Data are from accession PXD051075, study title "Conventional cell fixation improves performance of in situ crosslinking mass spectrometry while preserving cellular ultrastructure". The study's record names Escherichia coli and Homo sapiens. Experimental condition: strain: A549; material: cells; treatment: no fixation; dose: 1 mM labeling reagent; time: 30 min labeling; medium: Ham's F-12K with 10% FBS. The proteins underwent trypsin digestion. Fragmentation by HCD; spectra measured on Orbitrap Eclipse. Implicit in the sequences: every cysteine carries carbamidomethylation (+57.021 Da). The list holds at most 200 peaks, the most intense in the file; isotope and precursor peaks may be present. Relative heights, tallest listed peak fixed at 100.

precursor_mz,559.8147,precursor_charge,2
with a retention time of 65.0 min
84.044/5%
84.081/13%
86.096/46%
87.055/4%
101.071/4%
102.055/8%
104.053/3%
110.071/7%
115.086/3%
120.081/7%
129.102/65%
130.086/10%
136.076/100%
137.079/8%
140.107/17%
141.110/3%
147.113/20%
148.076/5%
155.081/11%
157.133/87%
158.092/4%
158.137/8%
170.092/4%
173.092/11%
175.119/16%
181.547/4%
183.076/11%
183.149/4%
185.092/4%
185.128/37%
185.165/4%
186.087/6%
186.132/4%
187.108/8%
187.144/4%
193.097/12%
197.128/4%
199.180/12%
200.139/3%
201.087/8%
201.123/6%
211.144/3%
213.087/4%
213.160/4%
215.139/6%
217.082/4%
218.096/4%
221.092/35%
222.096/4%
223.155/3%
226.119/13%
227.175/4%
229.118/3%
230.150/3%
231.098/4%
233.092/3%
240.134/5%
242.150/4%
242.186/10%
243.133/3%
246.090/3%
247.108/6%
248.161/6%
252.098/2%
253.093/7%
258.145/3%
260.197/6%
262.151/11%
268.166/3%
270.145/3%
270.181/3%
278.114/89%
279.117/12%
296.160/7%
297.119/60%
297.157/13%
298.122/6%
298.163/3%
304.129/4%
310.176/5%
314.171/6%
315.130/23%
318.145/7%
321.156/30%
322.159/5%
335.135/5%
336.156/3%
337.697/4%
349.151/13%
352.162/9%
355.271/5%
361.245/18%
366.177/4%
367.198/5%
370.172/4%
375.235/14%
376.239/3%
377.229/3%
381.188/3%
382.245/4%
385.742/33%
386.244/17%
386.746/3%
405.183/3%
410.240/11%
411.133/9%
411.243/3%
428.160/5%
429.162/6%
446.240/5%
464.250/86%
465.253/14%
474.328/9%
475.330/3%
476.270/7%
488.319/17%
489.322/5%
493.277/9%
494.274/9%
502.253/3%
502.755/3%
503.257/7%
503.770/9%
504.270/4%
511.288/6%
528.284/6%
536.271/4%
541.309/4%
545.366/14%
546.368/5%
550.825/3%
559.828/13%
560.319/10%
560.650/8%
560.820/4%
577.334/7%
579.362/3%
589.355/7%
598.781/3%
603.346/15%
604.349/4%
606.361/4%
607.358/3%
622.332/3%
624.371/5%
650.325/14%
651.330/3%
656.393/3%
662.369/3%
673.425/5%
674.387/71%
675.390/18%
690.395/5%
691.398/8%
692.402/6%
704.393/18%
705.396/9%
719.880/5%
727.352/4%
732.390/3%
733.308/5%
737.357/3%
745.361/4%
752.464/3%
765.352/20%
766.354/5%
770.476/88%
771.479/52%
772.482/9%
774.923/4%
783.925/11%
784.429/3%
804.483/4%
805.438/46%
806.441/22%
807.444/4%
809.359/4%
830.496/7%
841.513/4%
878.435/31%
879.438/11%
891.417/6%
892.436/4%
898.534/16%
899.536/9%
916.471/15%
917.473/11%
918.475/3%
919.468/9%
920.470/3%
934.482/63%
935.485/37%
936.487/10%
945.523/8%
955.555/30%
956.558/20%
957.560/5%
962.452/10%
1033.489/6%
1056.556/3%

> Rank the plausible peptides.
YGGAPQALTLK 99%

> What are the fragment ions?
136.076 → Imm-Y
278.114 → b3
770.476 → y7
129.102 → y1-H2O
771.479 → y7 13C
86.096 → Imm-L/I
221.092 → b2
385.742 → y7++
321.156 → a4
955.555 → y10
147.113 → y1
956.558 → y10 13C
361.245 → y3
386.244 → y7++ 13C
898.534 → y9
545.366 → y5
349.151 → b4
226.119 → internal GAP
84.081 → Imm-K-NH3
297.157 → internal APQ
279.117 → b3 13C
193.097 → a2
410.240 → internal PQAL
242.186 → y2-H2O
130.086 → y1-NH3
772.482 → y7 13C2
899.536 → y9 13C
474.328 → y4
137.079 → Imm-Y 13C
511.288 → internal PQALT
260.197 → y2
186.087 → internal GGA
322.159 → a4 13C
624.371 → internal PQALTL
546.368 → y5 13C
957.560 → y10 13C2
84.044 → Imm-Q-NH3
673.425 → y6
101.071 → Imm-Q
841.513 → y8
222.096 → b2 13C
752.464 → y7-H2O
298.163 → internal APQ 13C
377.229 → y7-NH3++
411.243 → internal PQAL 13C
656.393 → y6-NH3
386.746 → y7++ 13C2
475.330 → y4 13C
Likely co-fragmented peptide: AIETTDIISR/2 at m/z 559.81, with y1 175.119, b2 185.128, y2 262.151, b3 314.171, y3 375.235, y4 488.319, y5 603.346, y6 704.393, y7 805.438, y8 934.482